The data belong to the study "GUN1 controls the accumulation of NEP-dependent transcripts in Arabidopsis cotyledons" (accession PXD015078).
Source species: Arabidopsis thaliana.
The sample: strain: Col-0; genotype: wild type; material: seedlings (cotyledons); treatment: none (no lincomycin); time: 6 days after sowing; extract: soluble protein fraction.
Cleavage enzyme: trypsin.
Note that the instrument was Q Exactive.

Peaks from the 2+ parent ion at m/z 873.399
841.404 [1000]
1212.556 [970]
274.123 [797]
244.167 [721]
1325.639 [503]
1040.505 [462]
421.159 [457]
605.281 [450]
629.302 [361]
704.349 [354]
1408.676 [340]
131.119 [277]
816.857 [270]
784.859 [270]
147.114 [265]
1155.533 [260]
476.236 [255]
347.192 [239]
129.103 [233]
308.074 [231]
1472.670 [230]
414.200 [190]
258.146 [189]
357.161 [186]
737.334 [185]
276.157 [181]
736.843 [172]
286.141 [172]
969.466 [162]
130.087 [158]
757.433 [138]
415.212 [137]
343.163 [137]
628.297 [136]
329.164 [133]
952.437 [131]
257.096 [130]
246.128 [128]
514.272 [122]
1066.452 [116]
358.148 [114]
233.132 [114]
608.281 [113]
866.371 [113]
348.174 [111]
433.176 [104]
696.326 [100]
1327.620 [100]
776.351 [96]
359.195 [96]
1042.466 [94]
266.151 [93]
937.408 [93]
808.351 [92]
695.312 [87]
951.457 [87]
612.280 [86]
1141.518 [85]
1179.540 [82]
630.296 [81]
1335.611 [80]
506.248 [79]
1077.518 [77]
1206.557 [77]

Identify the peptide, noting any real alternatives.
IC(+57.02)M(+15.99)LGDAQHVEEAEK
P(correct): 99%

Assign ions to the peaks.
129.10 y1-H2O
130.09 y1-NH3
147.11 y1
246.13 a2
258.15 y2-H2O
274.12 b2
276.16 y2
286.14 internal LGD
308.07 internal C(+57.02)M(+15.99)
347.19 y3
357.16 b3-CH4SO
421.16 b3
433.18 internal M(+15.99)LGD
476.24 y4
605.28 y5
704.35 y6
736.84 y13^2
784.86 y14-CH4SO^2
808.35 y14-NH3^2
816.86 y14^2
841.40 y7
951.46 y8-H2O
952.44 y8-NH3
969.47 y8
1040.51 y9
1077.52 b10-CH4SO
1141.52 b10
1155.53 y10
1206.56 b11-CH4SO
1212.56 y11
1325.64 y12
1335.61 b12-CH4SO
1408.68 y13-CH4SO
1472.67 y13

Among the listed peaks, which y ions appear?
y1, y2, y3, y4, y5, y6, y7, y8, y9, y10, y11, y12, y13 and y14.

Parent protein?
Large ribosomal subunit protein uL1z (RPL10AA, Q8VZB9), residues 64 to 78 (shared; other genes: 2).

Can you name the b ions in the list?
b2, b3 and b10.